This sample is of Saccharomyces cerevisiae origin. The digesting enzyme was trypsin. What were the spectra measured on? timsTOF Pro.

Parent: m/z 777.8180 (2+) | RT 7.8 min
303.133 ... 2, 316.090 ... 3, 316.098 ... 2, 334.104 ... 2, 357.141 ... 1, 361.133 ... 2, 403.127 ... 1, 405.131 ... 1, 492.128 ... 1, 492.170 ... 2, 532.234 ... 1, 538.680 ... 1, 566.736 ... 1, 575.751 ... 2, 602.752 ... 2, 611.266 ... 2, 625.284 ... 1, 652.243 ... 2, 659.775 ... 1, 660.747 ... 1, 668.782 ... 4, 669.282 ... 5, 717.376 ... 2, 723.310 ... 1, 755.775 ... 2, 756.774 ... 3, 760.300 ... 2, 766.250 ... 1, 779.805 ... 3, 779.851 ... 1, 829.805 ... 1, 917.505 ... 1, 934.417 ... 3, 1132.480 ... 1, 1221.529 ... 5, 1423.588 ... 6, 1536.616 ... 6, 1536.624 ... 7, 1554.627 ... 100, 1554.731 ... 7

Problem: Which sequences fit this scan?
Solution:
* MSDASEGC[Carbamidomethyl]NHFTAK	near certain

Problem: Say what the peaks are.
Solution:
b3-18	316.098
b3	334.104
b5	492.170
y9^2	532.234
y10-18^2	566.736
y10^2	575.751
y11-17^2	602.752
y11^2	611.266
y12-18^2	659.775
y12^2	668.782
y12^2 isotope	669.282
y6	717.376
y8	934.417
y10-18	1132.480
y11	1221.529
y13	1423.588
p	1554.627

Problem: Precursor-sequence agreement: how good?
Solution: The calculated m/z is 777.8192, so the error is -1.6 ppm.

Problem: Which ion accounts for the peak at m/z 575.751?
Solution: Ion: y10^2. m/z: 575.751. Corresponds to the last 10 residues (SEGCNHFTAK), charge 2+.

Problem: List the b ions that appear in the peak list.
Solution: b3 and b5.

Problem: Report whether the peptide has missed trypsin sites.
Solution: Missed sites: 0.